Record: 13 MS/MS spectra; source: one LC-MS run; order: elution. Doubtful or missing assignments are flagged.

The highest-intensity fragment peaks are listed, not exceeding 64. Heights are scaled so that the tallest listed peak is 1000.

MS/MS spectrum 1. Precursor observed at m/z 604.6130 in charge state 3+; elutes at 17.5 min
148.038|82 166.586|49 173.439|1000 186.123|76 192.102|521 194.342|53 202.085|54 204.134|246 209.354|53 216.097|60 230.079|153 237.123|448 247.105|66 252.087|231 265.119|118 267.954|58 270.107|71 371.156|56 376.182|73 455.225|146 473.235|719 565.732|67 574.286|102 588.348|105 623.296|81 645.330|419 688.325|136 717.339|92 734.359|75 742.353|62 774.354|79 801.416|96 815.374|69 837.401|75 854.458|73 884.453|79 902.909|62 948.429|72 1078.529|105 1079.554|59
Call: YTNN[+0.9840]NKQM[+15.9949]LNTPGDGK, possible, 50% / YTNNN[+0.9840]KQM[+15.9949]LNTPGDGK, unlikely, 25% / YTNNNKQ[+0.9840]M[+15.9949]LNTPGDGK, unlikely, 5% / YTN[+0.9840]NNKQM[+15.9949]LNTPGDGK, unlikely, 5%
Peak labels for the first candidate:
* 204.134 = y2
* 376.182 = y4
* 473.235 = y5
* 237.123 = y5++
* 574.286 = y6
* 688.325 = y7
* 801.416 = y8
* 717.339 = y13++
* 774.354 = y14++
* 265.119 = b2
* 186.123 = y2-H2O
* 455.225 = y5-H2O
* 884.453 = y9-CH4SO
* 247.105 = b2-H2O
* 230.079 = GDG internal
* 270.107 = PGD internal
* 371.156 = TPGD internal

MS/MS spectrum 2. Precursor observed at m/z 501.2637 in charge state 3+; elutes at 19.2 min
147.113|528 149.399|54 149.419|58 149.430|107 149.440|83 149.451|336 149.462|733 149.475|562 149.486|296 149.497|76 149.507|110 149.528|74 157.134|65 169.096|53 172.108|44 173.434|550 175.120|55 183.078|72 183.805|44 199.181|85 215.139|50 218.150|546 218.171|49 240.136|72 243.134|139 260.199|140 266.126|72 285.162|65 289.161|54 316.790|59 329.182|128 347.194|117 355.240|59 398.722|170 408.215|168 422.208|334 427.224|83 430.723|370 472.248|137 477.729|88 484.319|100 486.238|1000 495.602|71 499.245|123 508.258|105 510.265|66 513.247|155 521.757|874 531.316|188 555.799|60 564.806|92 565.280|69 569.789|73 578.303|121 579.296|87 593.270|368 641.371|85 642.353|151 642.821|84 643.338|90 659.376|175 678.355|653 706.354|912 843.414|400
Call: unidentified

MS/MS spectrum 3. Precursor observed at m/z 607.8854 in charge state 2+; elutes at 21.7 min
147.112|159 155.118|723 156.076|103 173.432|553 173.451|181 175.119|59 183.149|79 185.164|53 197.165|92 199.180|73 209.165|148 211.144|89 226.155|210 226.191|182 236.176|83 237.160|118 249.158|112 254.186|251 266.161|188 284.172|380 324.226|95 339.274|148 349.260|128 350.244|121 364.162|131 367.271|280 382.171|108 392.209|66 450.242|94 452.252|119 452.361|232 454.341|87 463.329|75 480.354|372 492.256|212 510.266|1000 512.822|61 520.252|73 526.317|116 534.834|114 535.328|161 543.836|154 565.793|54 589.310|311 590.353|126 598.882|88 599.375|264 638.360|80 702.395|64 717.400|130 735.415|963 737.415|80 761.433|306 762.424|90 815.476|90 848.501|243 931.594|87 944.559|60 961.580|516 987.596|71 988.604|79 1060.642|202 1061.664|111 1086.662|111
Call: [+26.0157]-KVLLPKPEHK, probable, 90%
Error: +1.3 ppm
Backbone bonds with an ion: 8 of 9
Peak labels:
* 147.112 = y1
* 284.172 = y2
* 510.266 = y4
* 638.360 = y5
* 735.415 = y6
* 848.501 = y7
* 961.580 = y8
* 1060.642 = y9
* 155.118 = b1
* 254.186 = b2
* 367.271 = b3
* 480.354 = b4
* 931.594 = b8
* 534.834 = b9++
* 266.161 = y2-H2O
* 492.256 = y4-H2O
* 717.400 = y6-H2O
* 944.559 = y8-NH3
* 236.176 = b2-H2O
* 237.160 = b2-NH3
* 349.260 = b3-H2O
* 350.244 = b3-NH3
* 463.329 = b4-NH3
* 526.317 = b9-NH3++
* 226.191 = a2
* 339.274 = a3
* 452.361 = a4
* 598.882 = p-H2O++
* 599.375 = p-NH3++
* 183.149 = LP-CO internal
* 211.144 = LP internal
* 226.155 = PK internal
* 324.226 = LLP internal
* 364.162 = PEH internal
* 452.252 = PKPE internal
* 589.310 = PKPEH internal

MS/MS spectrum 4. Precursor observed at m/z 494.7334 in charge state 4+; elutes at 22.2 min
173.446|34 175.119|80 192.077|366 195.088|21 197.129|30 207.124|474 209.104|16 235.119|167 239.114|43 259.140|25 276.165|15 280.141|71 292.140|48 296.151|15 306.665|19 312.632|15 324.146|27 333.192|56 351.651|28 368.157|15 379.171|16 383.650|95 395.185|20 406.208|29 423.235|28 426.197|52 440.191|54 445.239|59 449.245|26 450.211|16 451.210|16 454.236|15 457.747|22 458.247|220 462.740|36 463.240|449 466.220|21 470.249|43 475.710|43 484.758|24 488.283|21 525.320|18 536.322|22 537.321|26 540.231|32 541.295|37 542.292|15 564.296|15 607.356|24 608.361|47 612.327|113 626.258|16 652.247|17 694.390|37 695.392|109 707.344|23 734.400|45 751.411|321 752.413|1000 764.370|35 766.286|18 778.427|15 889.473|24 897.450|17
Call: THEM[+15.9949]HNIAEN[+0.9840]GIAAHWK, probable, 90%
Error: +1.9 ppm
Backbone bonds with an ion: 12 of 16
Peak labels:
* 333.192 = y2
* 470.249 = y3
* 541.295 = y4
* 612.327 = y5
* 306.665 = y5++
* 897.450 = y8
* 239.114 = b2
* 368.157 = b3
* 652.247 = b5
* 766.286 = b6
* 383.650 = b6++
* 440.191 = b7++
* 475.710 = b8++
* 540.231 = b9++
* 626.258 = b11++

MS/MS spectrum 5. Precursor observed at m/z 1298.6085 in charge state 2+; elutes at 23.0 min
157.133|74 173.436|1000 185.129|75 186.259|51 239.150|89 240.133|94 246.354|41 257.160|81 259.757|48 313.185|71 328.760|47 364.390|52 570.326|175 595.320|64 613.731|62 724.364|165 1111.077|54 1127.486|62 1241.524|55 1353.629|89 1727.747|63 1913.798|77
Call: AIQKELGEEEDINSEADEYREK at M+1, probable, 90%
Backbone bonds with an ion: 6 of 21
Peak labels:
* 595.320 = y4
* 724.364 = y5
* 1353.629 = y11
* 185.129 = b2
* 313.185 = b3
* 570.326 = b5
* 157.133 = a2

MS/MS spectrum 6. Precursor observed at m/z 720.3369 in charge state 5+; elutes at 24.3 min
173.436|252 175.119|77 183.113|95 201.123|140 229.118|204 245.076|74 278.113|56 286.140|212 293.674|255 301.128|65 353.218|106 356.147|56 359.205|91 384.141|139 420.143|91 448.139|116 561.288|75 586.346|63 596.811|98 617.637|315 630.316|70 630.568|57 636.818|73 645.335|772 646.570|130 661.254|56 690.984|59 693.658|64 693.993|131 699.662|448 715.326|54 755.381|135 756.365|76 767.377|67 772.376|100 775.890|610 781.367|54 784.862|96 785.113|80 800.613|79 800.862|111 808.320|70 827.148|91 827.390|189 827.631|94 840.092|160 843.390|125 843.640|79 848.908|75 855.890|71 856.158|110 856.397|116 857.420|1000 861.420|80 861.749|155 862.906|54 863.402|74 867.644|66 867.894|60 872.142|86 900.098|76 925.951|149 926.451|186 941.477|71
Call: LDGLDEEENKRYM[+15.9949]HHYNFPAYSVGEARPSR at M+1, possible, 45% / LDGLDEEEN[+0.9840]KRYM[+15.9949]HHYNFPAYSVGEARPSR, possible, 40% / LDGLDEEENKRYMH[+15.9949]HYNFPAYSVGEARPSR at M+1, unlikely, 5%
Peak labels for the first candidate:
* 175.119 = y1
* 359.205 = y3
* 586.346 = y5
* 293.674 = y5++
* 561.288 = y10++
* 596.811 = y11++
* 645.335 = y12++
* 775.890 = y14++
* 857.420 = y15++
* 925.951 = y16++
* 617.637 = y16+++
* 861.420 = y21+++
* 229.118 = b2
* 286.140 = b3
* 755.381 = y7-NH3
* 941.477 = y9-NH3
* 636.818 = y12-NH3++
* 767.377 = y14-NH3++
* 848.908 = y15-NH3++
* 201.123 = a2
* 245.076 = DE internal
* 278.113 = YN internal
* 301.128 = HY internal
* 861.749 = y21+++ isotope
* 926.451 = y16++ isotope

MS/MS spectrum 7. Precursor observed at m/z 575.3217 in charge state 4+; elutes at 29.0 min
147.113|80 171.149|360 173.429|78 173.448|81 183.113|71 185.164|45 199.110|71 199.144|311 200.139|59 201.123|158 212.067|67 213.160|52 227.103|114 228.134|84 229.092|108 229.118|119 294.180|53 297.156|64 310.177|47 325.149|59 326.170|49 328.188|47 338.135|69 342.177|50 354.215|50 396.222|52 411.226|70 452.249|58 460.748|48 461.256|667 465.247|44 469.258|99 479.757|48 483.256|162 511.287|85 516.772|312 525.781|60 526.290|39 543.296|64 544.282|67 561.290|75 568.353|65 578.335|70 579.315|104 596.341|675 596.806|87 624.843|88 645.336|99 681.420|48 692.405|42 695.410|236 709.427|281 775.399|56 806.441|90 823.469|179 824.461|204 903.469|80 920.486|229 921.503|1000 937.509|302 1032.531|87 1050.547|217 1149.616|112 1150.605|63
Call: [+26.0157]-KAQELINNIVVEPEVGKTYK, likely, 70% / anything else, unlikely, 30%
Peak labels:
* 147.113 = y1
* 310.177 = y2
* 411.226 = y3
* 695.410 = y6
* 824.461 = y7
* 921.503 = y8
* 461.256 = y8++
* 1050.547 = y9
* 525.781 = y9++
* 1149.616 = y10
* 624.843 = y11++
* 354.215 = b3
* 483.256 = b4
* 596.341 = b5
* 709.427 = b6
* 823.469 = b7
* 937.509 = b8
* 469.258 = b8++
* 452.249 = y8-H2O++
* 1032.531 = y9-H2O
* 516.772 = y9-H2O++
* 465.247 = b4-H2O
* 578.335 = b5-H2O
* 579.315 = b5-NH3
* 692.405 = b6-NH3
* 806.441 = b7-NH3
* 920.486 = b8-NH3
* 460.748 = b8-NH3++
* 171.149 = VV-CO internal
* 185.164 = IV-CO internal
* 199.144 = VV internal
* 200.139 = IN-CO internal
* 201.123 = VE-CO internal
* 213.160 = IV internal
* 227.103 = EP internal
* 228.134 = IN internal
* 229.092 = NN internal
* 229.118 = VE internal
* 326.170 = VEP internal
* 328.188 = VVE internal
* 342.177 = INN internal
* 511.287 = PEVGK internal

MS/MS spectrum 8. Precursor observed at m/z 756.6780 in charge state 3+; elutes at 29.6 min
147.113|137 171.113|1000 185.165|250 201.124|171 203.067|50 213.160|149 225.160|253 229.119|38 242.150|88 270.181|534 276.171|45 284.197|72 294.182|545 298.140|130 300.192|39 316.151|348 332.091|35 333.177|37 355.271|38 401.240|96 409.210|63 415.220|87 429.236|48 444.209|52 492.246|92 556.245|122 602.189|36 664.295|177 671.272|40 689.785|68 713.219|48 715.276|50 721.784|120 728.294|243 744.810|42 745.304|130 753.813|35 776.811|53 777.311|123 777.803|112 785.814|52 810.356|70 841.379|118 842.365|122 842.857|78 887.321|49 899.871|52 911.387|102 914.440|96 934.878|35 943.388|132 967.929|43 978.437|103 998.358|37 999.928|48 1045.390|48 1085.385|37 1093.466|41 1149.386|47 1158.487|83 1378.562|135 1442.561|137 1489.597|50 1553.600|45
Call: VAVLSDIQGM[+31.9898]EDHLGDM[+15.9949]DFK, probable, 85% / anything else, unlikely, 15%
Error: +1.6 ppm
Backbone bonds with an ion: 15 of 19
Peak labels:
* 147.113 = y1
* 294.182 = y2
* 409.210 = y3
* 556.245 = y4
* 671.272 = y5
* 728.294 = y6
* 841.379 = y7
* 978.437 = y8
* 1093.466 = y9
* 1442.561 = y12
* 721.784 = y12++
* 785.814 = y13++
* 899.871 = y15++
* 943.388 = y16++
* 999.928 = y17++
* 171.113 = b2
* 270.181 = b3
* 276.171 = y2-H2O
* 492.246 = y4-CH4SO
* 664.295 = y6-CH4SO
* 914.440 = y8-CH4SO
* 1378.562 = y12-CH4SO
* 689.785 = y12-CH4SO++
* 1553.600 = y13-NH3
* 753.813 = y13-CH4SO++
* 776.811 = y13-H2O++
* 911.387 = y16-CH4SO++
* 934.878 = y16-NH3++
* 967.929 = y17-CH4SO++
* 185.165 = VL-CO internal
* 201.124 = LS internal
* 203.067 = SD internal
* 213.160 = VL internal
* 229.119 = DI internal
* 242.150 = IQ internal
* 284.197 = AVL internal
* 298.140 = LSD-H2O internal
* 300.192 = VLS internal
* 316.151 = LSD internal
* 415.220 = VLSD internal
* 429.236 = LSDI internal
* 444.209 = SDIQ internal

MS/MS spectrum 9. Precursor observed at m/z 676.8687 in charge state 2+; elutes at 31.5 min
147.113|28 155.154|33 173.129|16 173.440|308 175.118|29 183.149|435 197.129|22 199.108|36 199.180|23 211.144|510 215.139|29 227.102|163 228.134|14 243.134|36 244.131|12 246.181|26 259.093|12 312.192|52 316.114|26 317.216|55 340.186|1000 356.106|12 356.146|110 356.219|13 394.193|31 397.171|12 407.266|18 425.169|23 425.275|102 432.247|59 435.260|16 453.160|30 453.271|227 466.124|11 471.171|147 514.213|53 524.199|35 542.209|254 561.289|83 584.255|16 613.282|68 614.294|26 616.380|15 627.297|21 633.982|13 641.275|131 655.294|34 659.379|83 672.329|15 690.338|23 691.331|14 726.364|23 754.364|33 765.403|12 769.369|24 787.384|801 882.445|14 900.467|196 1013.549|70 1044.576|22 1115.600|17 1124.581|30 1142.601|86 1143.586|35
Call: [+26.0157]-LAEIIPEEDAVK, probable, 85% / anything else, unlikely, 15%
Error: -0.5 ppm
Backbone bonds with an ion: 10 of 11
Peak labels:
* 147.113 = y1
* 246.181 = y2
* 317.216 = y3
* 432.247 = y4
* 561.289 = y5
* 690.338 = y6
* 787.384 = y7
* 394.193 = y7++
* 900.467 = y8
* 1013.549 = y9
* 1142.601 = y10
* 211.144 = b2
* 340.186 = b3
* 453.271 = b4
* 672.329 = y6-H2O
* 769.369 = y7-H2O
* 882.445 = y8-H2O
* 1124.581 = y10-H2O
* 435.260 = b4-H2O
* 183.149 = a2
* 312.192 = a3
* 425.275 = a4
* 199.108 = PE-CO internal
* 215.139 = EI-CO internal
* 227.102 = PE internal
* 243.134 = EI internal
* 259.093 = EE internal
* 316.114 = EDA internal
* 356.146 = PEE internal
* 356.219 = EII internal
* 471.171 = PEED internal
* 542.209 = PEEDA internal
* 641.275 = PEEDAV internal

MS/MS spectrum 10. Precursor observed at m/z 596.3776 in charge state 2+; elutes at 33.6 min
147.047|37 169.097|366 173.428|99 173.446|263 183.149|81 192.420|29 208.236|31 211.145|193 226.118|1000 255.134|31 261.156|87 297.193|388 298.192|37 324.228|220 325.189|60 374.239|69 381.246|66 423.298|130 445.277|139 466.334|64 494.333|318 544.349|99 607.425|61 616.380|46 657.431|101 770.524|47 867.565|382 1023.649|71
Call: [+26.0157]-AAGVPLIVAINK, probable, 85% / anything else, unlikely, 15%
Error: +1.6 ppm
Backbone bonds with an ion: 9 of 11
Peak labels:
* 261.156 = y2
* 374.239 = y3
* 445.277 = y4
* 544.349 = y5
* 657.431 = y6
* 770.524 = y7
* 867.565 = y8
* 1023.649 = y10
* 169.097 = b2
* 226.118 = b3
* 325.189 = b4
* 297.193 = a4
* 183.149 = PL-CO internal
* 211.145 = PL internal
* 324.228 = PLI internal
* 423.298 = VPLI internal
* 494.333 = PLIVA internal

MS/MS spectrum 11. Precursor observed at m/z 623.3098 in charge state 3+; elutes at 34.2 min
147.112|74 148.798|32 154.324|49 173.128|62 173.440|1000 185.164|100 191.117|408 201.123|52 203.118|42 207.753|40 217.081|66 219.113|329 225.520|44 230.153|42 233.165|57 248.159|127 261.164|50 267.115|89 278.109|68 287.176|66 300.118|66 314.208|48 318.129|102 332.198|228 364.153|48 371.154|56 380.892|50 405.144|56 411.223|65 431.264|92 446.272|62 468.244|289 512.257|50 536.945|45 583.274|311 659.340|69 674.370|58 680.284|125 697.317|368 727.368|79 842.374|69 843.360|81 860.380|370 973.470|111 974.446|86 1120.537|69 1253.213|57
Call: AFIVTDTFLYNN[+0.9840]GYTK, confident, 99%
Error: +1.9 ppm
Backbone bonds with an ion: 12 of 15
Peak labels:
* 147.112 = y1
* 248.159 = y2
* 411.223 = y3
* 468.244 = y4
* 583.274 = y5
* 697.317 = y6
* 860.380 = y7
* 973.470 = y8
* 1120.537 = y9
* 219.113 = b2
* 332.198 = b3
* 431.264 = b4
* 230.153 = y2-H2O
* 680.284 = y6-NH3
* 842.374 = y7-H2O
* 843.360 = y7-NH3
* 191.117 = a2
* 173.128 = VT-CO internal
* 201.123 = VT internal
* 217.081 = TD internal
* 300.118 = TDT-H2O internal
* 314.208 = IVT internal
* 318.129 = TDT internal
* 364.153 = DTF internal

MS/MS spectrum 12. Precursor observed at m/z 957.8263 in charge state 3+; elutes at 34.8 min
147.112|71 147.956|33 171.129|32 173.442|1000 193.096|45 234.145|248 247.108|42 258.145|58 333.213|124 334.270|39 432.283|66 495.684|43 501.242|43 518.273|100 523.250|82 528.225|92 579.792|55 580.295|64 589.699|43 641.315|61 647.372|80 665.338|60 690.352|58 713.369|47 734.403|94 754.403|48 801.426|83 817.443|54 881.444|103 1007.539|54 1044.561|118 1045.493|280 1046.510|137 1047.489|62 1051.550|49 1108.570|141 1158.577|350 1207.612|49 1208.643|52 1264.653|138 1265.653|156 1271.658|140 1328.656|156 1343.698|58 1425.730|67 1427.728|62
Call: KFNQPSVEDLIATVGYGGIM[+15.9949]SSQVVSK at M+1, confident, 99%
Backbone bonds with an ion: 16 of 26
Peak labels:
* 147.112 = y1
* 234.145 = y2
* 333.213 = y3
* 432.283 = y4
* 647.372 = y6
* 734.403 = y7
* 881.444 = y8
* 1051.550 = y10
* 1108.570 = y11
* 1328.656 = y13
* 1427.728 = y14
* 518.273 = b4
* 801.426 = b7
* 1045.493 = b9
* 523.250 = b9++
* 1158.577 = b10
* 579.792 = b10++
* 1271.658 = b11
* 817.443 = y8-CH4SO
* 1264.653 = y13-CH4SO
* 501.242 = b4-NH3
* 1425.730 = b13-H2O
* 713.369 = b13-H2O++
* 258.145 = TVG internal
* 641.315 = PSVEDL internal
* 580.295 = b10++ isotope
* 1265.653 = y13-CH4SO isotope

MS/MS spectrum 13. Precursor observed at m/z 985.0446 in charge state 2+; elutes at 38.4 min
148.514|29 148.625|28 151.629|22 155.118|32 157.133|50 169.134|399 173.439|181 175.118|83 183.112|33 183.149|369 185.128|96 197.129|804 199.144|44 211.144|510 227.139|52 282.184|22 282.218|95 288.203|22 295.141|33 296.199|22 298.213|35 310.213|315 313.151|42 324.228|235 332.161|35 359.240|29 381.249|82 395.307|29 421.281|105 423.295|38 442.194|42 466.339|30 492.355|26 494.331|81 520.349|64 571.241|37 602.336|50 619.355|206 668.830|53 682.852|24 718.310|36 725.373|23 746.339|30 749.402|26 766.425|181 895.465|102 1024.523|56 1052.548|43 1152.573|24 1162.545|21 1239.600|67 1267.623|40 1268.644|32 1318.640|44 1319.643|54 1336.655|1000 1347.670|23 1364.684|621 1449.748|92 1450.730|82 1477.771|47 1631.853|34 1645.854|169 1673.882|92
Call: [+26.0157]-ALLPVIPSQEEFPYAIR, likely, 80% / anything else, unlikely, 20%
Peak labels:
* 175.118 = y1
* 288.203 = y2
* 359.240 = y3
* 619.355 = y5
* 766.425 = y6
* 895.465 = y7
* 1152.573 = y9
* 1239.600 = y10
* 1336.655 = y11
* 668.830 = y11++
* 1449.748 = y12
* 725.373 = y12++
* 1645.854 = y14
* 211.144 = b2
* 324.228 = b3
* 421.281 = b4
* 520.349 = b5
* 602.336 = y5-NH3
* 749.402 = y6-NH3
* 1318.640 = y11-H2O
* 183.149 = a2
* 492.355 = a5
* 157.133 = AI-CO internal
* 169.134 = PV-CO internal
* 185.128 = AI internal
* 197.129 = PV internal
* 295.141 = PSQ-H2O internal
* 310.213 = LPV internal
* 313.151 = PSQ internal
* 332.161 = PYA internal
* 423.295 = LLPV internal
* 442.194 = PSQE internal
* 1319.643 = y11-H2O isotope

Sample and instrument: Sample: Clostridioides difficile 630. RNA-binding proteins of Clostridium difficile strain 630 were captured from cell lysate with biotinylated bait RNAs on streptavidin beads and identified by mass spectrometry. Sample details: strain: 630; material: cell lysate; extract: RNA-bait pull-down eluate (streptavidin beads). The digestion used trypsin. Tandem mass spectra were obtained on Orbitrap Fusion by means of HCD fragmentation.